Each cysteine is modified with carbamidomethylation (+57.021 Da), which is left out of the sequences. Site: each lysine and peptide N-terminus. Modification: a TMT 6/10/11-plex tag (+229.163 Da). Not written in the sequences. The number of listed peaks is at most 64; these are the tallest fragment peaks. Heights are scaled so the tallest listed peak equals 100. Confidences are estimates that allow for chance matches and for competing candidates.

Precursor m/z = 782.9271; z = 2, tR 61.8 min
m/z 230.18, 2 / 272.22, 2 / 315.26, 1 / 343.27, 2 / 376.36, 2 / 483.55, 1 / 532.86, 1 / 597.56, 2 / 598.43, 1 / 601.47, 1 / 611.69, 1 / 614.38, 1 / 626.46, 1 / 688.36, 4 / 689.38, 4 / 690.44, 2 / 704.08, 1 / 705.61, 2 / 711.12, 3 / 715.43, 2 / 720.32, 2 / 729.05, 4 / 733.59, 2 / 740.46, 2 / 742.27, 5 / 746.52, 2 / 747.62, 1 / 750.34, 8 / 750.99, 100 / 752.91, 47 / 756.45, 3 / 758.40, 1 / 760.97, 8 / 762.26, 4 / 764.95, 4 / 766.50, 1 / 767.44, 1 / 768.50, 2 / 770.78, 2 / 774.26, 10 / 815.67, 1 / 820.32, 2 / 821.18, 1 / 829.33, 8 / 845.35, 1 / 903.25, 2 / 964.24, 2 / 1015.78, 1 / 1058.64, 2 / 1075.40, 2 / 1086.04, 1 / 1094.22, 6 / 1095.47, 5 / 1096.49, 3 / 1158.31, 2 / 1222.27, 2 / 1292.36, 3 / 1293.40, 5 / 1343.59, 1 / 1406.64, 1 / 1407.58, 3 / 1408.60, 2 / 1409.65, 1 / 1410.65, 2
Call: LM[Oxidation]TAYNSYK
Confidence: 0.90
Other candidates: none in contention
Modified residues: oxidation on M2 | Calculated monoisotopic mass: 1563.8373 Da | Error: +1.5 ppm | Backbone bonds with an ion: 2 of 8 | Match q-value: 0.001 | Order not fixed by the main ion series: M2-Y8
Fragment annotation:
m/z 230.18, 2 "n/a" / 272.22, 2 "n/a" / 315.26, 1 "n/a" / 343.27, 2 "b1" / 376.36, 2 "y1" / 483.55, 1 "n/a" / 532.86, 1 "n/a" / 597.56, 2 "n/a" / 598.43, 1 "n/a" / 601.47, 1 "n/a" / 611.69, 1 "n/a" / 614.38, 1 "n/a" / 626.46, 1 "n/a" / 688.36, 4 "n/a" / 689.38, 4 "n/a" / 690.44, 2 "n/a" / 704.08, 1 "n/a" / 705.61, 2 "n/a" / 711.12, 3 "n/a" / 715.43, 2 "n/a" / 720.32, 2 "n/a" / 729.05, 4 "n/a" / 733.59, 2 "n/a" / 740.46, 2 "n/a" / 742.27, 5 "n/a" / 746.52, 2 "n/a" / 747.62, 1 "n/a" / 750.34, 8 "n/a" / 750.99, 100 "n/a" / 752.91, 47 "n/a" / 756.45, 3 "n/a" / 758.40, 1 "n/a" / 760.97, 8 "n/a" / 762.26, 4 "n/a" / 764.95, 4 "n/a" / 766.50, 1 "n/a" / 767.44, 1 "n/a" / 768.50, 2 "n/a" / 770.78, 2 "n/a" / 774.26, 10 "precursor-H2O²⁺" / 815.67, 1 "n/a" / 820.32, 2 "n/a" / 821.18, 1 "n/a" / 829.33, 8 "n/a" / 845.35, 1 "n/a" / 903.25, 2 "n/a" / 964.24, 2 "n/a" / 1015.78, 1 "n/a" / 1058.64, 2 "y7-NH3" / 1075.40, 2 "n/a" / 1086.04, 1 "n/a" / 1094.22, 6 "n/a" / 1095.47, 5 "n/a" / 1096.49, 3 "n/a" / 1158.31, 2 "n/a" / 1222.27, 2 "n/a" / 1292.36, 3 "n/a" / 1293.40, 5 "n/a" / 1343.59, 1 "n/a" / 1406.64, 1 "n/a" / 1407.58, 3 "n/a" / 1408.60, 2 "n/a" / 1409.65, 1 "n/a" / 1410.65, 2 "n/a"

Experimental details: Species of origin: Homo sapiens. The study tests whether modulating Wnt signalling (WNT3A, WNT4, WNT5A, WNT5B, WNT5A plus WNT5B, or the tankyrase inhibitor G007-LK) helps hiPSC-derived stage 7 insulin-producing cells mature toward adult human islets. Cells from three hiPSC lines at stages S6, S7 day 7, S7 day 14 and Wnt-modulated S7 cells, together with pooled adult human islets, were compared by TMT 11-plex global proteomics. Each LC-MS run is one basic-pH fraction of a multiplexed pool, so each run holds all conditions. Experimental condition: run type: fraction series; material: hiPSC-derived pancreatic endocrine cells and adult pancreatic islets (mixed in TMT pool); extract: basic pH reversed-phase peptide fraction. Protein cleavage by trypsin. Instrument and fragmentation method: Orbitrap Fusion, CID. The fragment scans are low resolution (about ±0.5 m/z).